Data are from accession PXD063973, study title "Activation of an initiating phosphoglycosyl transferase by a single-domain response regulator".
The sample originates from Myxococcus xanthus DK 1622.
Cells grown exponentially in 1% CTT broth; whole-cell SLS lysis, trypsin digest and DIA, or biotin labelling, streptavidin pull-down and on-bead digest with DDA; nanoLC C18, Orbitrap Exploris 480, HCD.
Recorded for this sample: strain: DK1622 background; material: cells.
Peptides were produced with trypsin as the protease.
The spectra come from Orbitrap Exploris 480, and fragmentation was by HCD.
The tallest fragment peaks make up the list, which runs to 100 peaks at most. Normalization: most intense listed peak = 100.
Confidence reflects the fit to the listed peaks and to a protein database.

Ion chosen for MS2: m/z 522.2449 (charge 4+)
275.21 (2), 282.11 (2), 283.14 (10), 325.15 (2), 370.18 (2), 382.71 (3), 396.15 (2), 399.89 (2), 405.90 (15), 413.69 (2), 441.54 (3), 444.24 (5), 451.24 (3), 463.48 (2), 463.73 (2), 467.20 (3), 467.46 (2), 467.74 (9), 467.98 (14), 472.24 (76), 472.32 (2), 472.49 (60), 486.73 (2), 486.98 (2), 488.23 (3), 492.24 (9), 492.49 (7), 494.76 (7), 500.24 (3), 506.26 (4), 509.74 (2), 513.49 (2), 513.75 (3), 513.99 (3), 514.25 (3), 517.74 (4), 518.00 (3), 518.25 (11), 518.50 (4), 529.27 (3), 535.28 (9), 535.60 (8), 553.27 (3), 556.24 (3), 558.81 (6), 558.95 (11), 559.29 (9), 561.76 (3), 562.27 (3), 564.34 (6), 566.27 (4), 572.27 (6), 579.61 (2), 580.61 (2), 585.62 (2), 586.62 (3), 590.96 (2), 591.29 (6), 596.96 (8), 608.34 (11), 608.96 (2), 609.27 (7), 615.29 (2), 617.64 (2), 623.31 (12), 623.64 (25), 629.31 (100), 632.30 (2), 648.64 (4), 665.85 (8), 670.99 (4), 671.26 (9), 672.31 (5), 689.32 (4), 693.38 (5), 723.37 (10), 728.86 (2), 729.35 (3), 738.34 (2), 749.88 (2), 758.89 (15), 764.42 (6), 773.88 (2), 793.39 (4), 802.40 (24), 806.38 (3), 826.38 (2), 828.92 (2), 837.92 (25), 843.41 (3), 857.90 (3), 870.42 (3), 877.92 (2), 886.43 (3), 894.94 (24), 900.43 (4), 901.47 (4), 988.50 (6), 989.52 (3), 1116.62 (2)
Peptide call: AATQEELSHGHVHGPGGHAHG
Estimated probability: 0.90
Molecular formula: C87H128N32O29 | Mass error: -1.0 ppm | Cleavages seen: 9 of 20 | Protein match: Peptidyl-prolyl cis-trans isomerase (slyD, Q1D9P9) | Residues: 141-161 | Species: Myxococcus xanthus | Stretches of unproven order: T3-Q4, S8-V12, P15-H20
Peak assignments:
413.69: y9 2+
486.73: y19 4+
486.98: y19 4+ iso1
517.74: precursor-H2O 4+
518.00: precursor-NH3 4+
572.27: y17 3+
632.30: y7
648.64: y19 3+
670.99: b20 3+
672.31: y14 2+
689.32: y8
728.86: y15 2+
793.39: y16 2+
826.38: y9
857.90: y17 2+